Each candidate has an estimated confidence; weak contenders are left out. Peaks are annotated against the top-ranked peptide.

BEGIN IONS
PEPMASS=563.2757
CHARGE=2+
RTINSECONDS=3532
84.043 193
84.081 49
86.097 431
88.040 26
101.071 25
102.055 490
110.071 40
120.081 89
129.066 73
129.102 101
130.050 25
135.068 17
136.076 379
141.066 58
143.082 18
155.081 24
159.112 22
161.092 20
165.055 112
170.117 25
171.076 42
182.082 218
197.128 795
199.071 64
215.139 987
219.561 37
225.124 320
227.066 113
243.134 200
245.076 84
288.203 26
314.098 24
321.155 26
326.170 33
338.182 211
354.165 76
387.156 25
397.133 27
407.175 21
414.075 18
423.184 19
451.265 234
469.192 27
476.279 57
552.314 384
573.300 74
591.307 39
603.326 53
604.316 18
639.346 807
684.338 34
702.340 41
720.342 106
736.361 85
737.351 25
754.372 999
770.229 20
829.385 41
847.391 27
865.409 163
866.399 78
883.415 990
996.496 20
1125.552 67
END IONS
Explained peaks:
182.082  y1
338.182  y2
451.265  y3
552.314  y4
639.346  y5
754.372  y6
883.415  y7
996.496  y8
243.134  b2
321.155  y2-NH3
736.361  y6-H2O
737.351  y6-NH3
865.409  y7-H2O
225.124  b2-H2O
354.165  b3-H2O
469.192  b4-H2O
102.055  a1
215.139  a2
227.066  ED-H2O internal
245.076  ED internal
84.043  immonium E-H2O
86.097  immonium L/I
88.040  immonium D
136.076  immonium Y
Match: ELEDSTLRY
ID confidence: very high, 99%
Modified residues: none; Chemical formula: C48H76N12O19; Mass error: +1.7 ppm; Matched intensity: 75%; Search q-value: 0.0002; Source protein: Plectin (PLEC, Q15149); Location: 653-661; Organism: Homo sapiens

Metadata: In terms of species, the sample is from Homo sapiens. Sample conditions: extract: MHC class I immunoprecipitated peptides. The experiment did not involve protease digestion of the sample. MS used: orbitrap.